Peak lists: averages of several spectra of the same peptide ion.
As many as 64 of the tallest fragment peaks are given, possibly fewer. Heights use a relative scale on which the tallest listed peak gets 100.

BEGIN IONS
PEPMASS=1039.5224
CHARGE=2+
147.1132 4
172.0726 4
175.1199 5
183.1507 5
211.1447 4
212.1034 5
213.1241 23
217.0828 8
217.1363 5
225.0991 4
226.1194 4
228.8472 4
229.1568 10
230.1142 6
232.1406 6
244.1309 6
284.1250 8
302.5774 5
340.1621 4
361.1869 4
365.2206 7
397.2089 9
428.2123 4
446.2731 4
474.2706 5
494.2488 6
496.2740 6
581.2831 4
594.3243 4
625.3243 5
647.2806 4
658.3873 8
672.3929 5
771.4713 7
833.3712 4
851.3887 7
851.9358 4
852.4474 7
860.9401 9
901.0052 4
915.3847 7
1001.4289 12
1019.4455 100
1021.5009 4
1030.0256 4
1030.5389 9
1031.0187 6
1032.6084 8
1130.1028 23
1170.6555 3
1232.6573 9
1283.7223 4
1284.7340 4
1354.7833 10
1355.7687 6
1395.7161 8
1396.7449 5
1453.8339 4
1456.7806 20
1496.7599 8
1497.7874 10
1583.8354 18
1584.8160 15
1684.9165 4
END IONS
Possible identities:
* WGIHSTYSDN[Deamidated]LLMLTLGR - good, 90%
Formula: C93H144N24O28S
Theoretical neutral mass: 2077.0303 Da
Explained intensity: 15%
Backbone bonds with an ion: 6 of 17
Protein: Respiratory nitrate reductase 1 alpha chain (narG, P09152)
Taxon: Escherichia coli
Residues the ladder does not order: W1-H4, Y7-L14, T15-L16
Matched peaks:
mz,ion
175.1199,y1
232.1406,y2
446.2731,y4
494.2488,b4
581.2831,b5
672.3929,y6-H2O
852.4474,y15-H2O++
1030.5389,precursor-H2O++
1031.0187,precursor-NH3++
1396.7449,y12
1497.7874,y13
1584.8160,y14

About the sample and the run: Derived from Escherichia coli. Fragmentation was carried out by HCD.